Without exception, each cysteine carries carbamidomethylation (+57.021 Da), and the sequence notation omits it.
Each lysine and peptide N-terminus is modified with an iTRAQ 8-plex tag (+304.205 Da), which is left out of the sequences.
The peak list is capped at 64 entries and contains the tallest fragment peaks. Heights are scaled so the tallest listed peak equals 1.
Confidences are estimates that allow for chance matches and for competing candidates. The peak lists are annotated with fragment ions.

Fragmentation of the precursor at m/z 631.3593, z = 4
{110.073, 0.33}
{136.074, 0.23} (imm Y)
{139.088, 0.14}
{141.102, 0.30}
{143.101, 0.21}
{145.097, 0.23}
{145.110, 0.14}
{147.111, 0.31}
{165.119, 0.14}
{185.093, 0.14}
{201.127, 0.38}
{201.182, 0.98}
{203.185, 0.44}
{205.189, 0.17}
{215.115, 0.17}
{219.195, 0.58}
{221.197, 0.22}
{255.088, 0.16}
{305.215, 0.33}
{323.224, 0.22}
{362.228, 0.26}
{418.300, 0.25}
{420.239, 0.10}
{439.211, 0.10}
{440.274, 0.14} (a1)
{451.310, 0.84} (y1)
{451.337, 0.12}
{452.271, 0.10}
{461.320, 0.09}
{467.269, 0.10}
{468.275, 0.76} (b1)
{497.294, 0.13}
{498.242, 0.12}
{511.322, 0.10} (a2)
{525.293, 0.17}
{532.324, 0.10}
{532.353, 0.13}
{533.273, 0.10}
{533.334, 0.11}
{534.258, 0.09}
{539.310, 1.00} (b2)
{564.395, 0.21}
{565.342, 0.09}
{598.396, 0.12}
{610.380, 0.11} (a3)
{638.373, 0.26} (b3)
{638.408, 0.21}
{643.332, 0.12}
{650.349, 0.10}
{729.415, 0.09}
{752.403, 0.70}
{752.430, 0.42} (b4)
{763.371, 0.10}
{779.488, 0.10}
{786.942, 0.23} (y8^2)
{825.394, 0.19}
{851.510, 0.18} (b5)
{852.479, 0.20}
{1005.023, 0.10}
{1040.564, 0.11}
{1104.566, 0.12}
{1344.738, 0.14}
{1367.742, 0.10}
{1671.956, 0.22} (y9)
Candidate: YAVNVVDISMENKK [confident, 99%]
Chemical formula: C91[13C]21H188N27[15N]3O32S | Precursor error: -10.3 ppm | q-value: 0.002 | Neutral mass: 2521.408 Da | Stretches of unproven order: D7-K13

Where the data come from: Organism: Arachis hypogaea. Recorded for this sample: run type: fraction series; material: shell; extract: high-pH reversed-phase peptide fraction; itraq channels: mixed treatment conditions. The protease here was trypsin. Which instrument? TripleTOF 5600.